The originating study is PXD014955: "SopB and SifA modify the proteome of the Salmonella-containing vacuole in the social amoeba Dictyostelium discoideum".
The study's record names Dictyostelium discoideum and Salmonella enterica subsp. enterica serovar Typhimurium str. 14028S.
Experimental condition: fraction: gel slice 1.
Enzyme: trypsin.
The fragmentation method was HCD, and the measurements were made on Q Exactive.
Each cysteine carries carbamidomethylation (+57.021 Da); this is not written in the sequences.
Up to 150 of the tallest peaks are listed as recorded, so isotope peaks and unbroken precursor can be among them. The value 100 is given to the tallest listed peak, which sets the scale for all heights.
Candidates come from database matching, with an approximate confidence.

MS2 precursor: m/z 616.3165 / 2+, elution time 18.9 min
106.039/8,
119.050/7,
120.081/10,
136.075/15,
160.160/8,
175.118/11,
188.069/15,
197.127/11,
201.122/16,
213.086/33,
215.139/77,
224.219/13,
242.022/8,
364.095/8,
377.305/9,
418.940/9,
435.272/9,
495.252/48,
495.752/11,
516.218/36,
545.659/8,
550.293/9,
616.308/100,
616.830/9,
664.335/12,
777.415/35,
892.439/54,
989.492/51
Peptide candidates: {"EIPDLNDFIR": "99%"}
Modified residues: none; Formula: C55H86N14O18; Calculated mass: 1230.6245 Da; Share of listed intensity explained: 56%; Cleavages seen: 7 of 9; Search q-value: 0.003; Taxon: Dictyostelium discoideum; Residues the ladder does not order: E1-I2, F8-I9
Annotated peaks: 120.081 immonium F, 175.118 y1, 213.086 internal PD, 215.139 a2, 435.272 y3, 495.252 y8(2+), 495.752 y8(2+) iso1, 550.293 y4, 664.335 y5, 777.415 y6, 892.439 y7, 989.492 y8